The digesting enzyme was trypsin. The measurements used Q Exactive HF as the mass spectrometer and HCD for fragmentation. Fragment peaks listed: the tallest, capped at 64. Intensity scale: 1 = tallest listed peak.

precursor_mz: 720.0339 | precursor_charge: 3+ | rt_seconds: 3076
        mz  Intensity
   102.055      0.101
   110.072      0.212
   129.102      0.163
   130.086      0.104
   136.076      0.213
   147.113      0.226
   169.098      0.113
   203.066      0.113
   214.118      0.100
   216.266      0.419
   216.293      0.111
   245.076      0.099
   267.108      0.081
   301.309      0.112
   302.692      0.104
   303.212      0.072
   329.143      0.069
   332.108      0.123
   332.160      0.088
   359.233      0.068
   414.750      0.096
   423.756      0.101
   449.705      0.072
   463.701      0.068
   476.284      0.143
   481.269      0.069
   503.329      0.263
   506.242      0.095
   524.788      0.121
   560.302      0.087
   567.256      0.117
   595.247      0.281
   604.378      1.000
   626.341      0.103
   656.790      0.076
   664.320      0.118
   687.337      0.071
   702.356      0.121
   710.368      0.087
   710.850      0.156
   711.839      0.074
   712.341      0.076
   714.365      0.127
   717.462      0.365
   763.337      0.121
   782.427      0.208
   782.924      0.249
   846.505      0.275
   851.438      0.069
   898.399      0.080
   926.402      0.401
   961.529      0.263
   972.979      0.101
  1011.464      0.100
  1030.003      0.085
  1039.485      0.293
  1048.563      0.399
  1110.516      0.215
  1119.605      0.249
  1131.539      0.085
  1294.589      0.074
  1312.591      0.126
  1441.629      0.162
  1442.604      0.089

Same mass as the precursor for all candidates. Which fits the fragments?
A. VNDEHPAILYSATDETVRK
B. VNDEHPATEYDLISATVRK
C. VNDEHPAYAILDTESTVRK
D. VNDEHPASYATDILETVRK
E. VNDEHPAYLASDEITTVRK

E
Matches among the b and y ions: 10 for A, 10 for B, 15 for C, 10 for D and 29 for E.

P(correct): 0.99
Fragment annotation: 604.38 is y5, 926.40 is b8, 1048.56 is y9, 717.46 is y6, 1039.49 is b9, 595.25 is b5, 846.51 is y7, 503.33 is y4, 961.53 is y8, 1119.61 is y10, 782.92 is y14 2+ M+1, 147.11 is y1, 1110.52 is b10, 136.08 is imm. Y, 110.07 is imm. H, 782.43 is y14 2+, 129.10 is y1-H2O, 1441.63 is b13, 714.37 is precursor-NH3 3+, 1312.59 is b12, 332.11 is internal SDE, 524.79 is y9 2+, 763.34 is b7, 567.26 is a5, 169.10 is internal PA, 203.07 is internal SD, 130.09 is y1-NH3, 302.69 is y5 2+, 423.76 is y7 2+, 972.98 is y17 2+, 102.06 is imm. E, 214.12 is b2, 245.08 is internal DE, 414.75 is y7-H2O 2+, 332.16 is internal PAY, 560.30 is y10 2+, 1030.00 is y18 2+, 267.11 is internal EH, 898.40 is a8, 656.79 is b12 2+, 303.21 is y2, 329.14 is b3, 481.27 is y8 2+, 359.23 is y6 2+, 463.70 is b8 2+